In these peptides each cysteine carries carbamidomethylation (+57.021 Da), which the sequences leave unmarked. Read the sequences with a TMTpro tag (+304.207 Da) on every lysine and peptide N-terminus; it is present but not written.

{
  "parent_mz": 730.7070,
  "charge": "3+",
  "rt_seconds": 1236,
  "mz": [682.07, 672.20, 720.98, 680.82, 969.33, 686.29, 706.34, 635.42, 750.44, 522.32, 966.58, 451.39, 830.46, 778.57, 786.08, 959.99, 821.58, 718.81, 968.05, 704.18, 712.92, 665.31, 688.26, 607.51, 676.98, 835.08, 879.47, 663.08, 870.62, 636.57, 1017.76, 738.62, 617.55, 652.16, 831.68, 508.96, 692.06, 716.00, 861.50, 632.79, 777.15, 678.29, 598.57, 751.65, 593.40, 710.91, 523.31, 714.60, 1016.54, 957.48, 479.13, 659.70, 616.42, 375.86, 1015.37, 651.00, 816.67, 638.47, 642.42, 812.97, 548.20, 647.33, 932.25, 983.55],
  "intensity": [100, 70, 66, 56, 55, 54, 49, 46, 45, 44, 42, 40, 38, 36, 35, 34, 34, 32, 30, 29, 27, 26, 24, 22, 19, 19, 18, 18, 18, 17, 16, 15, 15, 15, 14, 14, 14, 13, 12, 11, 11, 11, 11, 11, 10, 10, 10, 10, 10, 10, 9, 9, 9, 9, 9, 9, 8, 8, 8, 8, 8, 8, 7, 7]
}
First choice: RS[Phospho]SDGSLSHEDLAK
Certainty: more likely than not
Other possibilities: RSS[Phospho]DGSLSHEDLAK [less likely]
Protein match: Liprin-alpha 1 (Ppfia1, B8QI33); Precursor neutral mass: 2189.099 Da
Assigned peaks under the best match:
m/z 451.39: y1 +K
m/z 522.32: y2 +A
m/z 635.42: y3 +L
m/z 750.44: y4 +D
m/z 375.86: y4 2+
m/z 879.47: y5 +E
m/z 1016.54: y6 +H
m/z 508.96: y6 2+
m/z 680.82: y10 2+
m/z 738.62: y11 2+ +D
m/z 830.46: b4
m/z 720.98: b10 2+
m/z 778.57: b11 2+ +D
m/z 835.08: b12 2+ +L
m/z 870.62: b13 2+ +A
m/z 607.51: b9-H3PO4 2+
m/z 647.33: b9-H2O 2+
m/z 786.08: b12-H3PO4 2+
m/z 821.58: b13-H3PO4 2+
m/z 548.20: b13-H3PO4 3+
m/z 861.50: y5-H2O or b13-H2O 2+
m/z 523.31: y2 isotope
m/z 636.57: y3 isotope

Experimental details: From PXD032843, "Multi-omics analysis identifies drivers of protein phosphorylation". Species: Mus musculus. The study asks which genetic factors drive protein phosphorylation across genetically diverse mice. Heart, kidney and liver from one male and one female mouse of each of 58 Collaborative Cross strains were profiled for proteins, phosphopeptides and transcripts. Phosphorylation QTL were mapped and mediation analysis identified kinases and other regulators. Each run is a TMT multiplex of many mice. Experimental condition: strain: Collaborative Cross strains (mixed in multiplex); material: kidney; treatment: fasted 6 hours; extract: Fe-NTA phosphopeptide enrichment; multiplexed samples: male and female mice of 58 Collaborative Cross strains plus pooled reference. Proteolysis: trypsin. Acquired with CID fragmentation. Low-resolution MS/MS; allow 0.5 m/z on fragment masses.